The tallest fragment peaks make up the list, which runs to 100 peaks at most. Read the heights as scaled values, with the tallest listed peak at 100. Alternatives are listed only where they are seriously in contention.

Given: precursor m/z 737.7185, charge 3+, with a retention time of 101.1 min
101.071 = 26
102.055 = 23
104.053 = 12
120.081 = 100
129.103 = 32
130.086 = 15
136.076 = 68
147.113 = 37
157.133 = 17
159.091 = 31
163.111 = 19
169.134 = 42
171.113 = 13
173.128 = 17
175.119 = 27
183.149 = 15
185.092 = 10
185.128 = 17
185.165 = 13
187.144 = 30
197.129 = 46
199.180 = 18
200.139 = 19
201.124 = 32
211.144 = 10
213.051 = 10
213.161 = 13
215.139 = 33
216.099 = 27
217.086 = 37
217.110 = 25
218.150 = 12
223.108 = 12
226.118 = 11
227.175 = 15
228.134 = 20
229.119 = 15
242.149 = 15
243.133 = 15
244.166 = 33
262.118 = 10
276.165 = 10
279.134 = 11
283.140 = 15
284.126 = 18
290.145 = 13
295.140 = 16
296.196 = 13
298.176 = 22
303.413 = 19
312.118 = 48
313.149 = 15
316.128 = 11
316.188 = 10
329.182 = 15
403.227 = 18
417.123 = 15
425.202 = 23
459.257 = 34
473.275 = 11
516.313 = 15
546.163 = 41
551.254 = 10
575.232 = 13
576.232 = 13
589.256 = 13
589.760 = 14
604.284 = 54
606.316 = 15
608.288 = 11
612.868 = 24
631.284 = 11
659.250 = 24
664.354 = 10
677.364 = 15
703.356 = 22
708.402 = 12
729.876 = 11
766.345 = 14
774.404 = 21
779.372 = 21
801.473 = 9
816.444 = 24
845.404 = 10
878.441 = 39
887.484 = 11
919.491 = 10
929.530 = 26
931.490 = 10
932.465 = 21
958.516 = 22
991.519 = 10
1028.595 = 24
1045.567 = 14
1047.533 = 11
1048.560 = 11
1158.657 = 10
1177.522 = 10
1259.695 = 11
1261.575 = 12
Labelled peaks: 147.113 y1 | 218.150 y2 | 459.257 y5 | 606.316 y6 | 677.364 y7 | 919.491 y9 | 1047.533 y10 | 729.876 y14 2+ | 1048.560 y20 2+ | 213.051 b2 | 312.118 b3 | 425.202 b4 | 129.103 y1-H2O | 130.086 y1-NH3 | 200.139 y2-H2O | 201.124 y2-NH3 | 991.519 y19-NH3 2+ | 284.126 a3 | 216.099 internal GSA | 295.140 internal PSQ-H2O | 298.176 internal IPS | 313.149 internal PSQ | 329.182 internal ISQ | 101.071 immonium Q | 102.055 immonium E | 120.081 immonium F
Putative peptide: DN[Ammonia-loss]VISQIPSQVQELAFPGSAK (confidence 0.70); another sequence or form (confidence 0.30)
Neutral mass: 2210.134 Da

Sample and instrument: Enzyme: trypsin. Spectra were acquired by HCD fragmentation.